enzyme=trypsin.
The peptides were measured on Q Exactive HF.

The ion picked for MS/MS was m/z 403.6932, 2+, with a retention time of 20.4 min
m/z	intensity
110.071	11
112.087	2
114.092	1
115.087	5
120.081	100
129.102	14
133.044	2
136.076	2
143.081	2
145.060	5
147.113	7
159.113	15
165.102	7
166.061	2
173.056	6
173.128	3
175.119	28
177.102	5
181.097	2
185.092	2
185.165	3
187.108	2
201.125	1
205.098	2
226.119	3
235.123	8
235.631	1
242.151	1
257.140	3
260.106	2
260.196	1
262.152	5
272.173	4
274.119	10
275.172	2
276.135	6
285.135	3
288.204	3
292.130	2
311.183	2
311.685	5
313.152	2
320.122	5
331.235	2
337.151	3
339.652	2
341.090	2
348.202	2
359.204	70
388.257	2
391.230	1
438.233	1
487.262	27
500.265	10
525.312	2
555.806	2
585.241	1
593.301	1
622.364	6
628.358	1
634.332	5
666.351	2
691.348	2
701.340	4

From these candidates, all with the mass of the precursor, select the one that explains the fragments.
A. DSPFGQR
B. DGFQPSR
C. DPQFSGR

B
In terms of matched b and y ions, the counts are 2 for A, 8 for B and 2 for C.

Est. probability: 99%
Annotation:
175.119: y1
262.152: y2
359.204: y3
487.262: y4
634.332: y5
691.348: y6
173.056: b2
320.122: b3
145.060: a2
292.130: a3
177.102: int. GF-CO
185.092: int. PS
205.098: int. GF
226.119: int. QP
276.135: int. FQ
313.152: int. QPS
112.087: R-NH3 immonium
120.081: F immonium